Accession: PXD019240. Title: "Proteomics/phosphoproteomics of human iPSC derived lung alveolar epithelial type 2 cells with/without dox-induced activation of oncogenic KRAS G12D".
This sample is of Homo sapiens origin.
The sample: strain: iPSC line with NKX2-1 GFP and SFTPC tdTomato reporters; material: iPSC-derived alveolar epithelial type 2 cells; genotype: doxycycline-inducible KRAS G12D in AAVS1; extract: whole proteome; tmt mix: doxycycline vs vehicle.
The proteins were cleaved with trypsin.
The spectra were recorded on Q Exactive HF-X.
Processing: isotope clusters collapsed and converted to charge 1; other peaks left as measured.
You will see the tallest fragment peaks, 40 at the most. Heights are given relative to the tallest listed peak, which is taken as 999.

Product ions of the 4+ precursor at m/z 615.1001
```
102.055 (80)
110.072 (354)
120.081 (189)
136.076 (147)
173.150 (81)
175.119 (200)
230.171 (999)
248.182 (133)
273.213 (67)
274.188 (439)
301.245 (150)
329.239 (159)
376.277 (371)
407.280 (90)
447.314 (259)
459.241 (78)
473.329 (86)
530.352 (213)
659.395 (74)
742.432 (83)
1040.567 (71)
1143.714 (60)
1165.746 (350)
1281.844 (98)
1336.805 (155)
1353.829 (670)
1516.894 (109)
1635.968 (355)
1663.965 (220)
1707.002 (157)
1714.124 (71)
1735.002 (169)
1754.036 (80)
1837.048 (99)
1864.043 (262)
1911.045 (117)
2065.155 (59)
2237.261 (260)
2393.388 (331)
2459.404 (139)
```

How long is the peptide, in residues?
15 residues in total.

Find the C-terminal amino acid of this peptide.
Lysine, written K.

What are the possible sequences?
#1 (+229.16)-VPTK(+229.16)RPTDYFAEM(+15.99)AK(+229.16), probability 99%

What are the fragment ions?
whole tag = 230.171, b8 = 1353.829, y1 = 376.277, a10 = 1635.968, b12 = 1864.043, y2 = 447.314, b10 = 1663.965, y3-CH4SO = 530.352, imm. F = 120.081, b11 = 1735.002, b1 = 329.239, a11 = 1707.002, b8-NH3 = 1336.805, a1 = 301.245, imm. Y = 136.076, b9 = 1516.894, imm. E = 102.055, y4-CH4SO = 659.395, y7-CH4SO = 1040.567, y14-CH4SO = 2065.155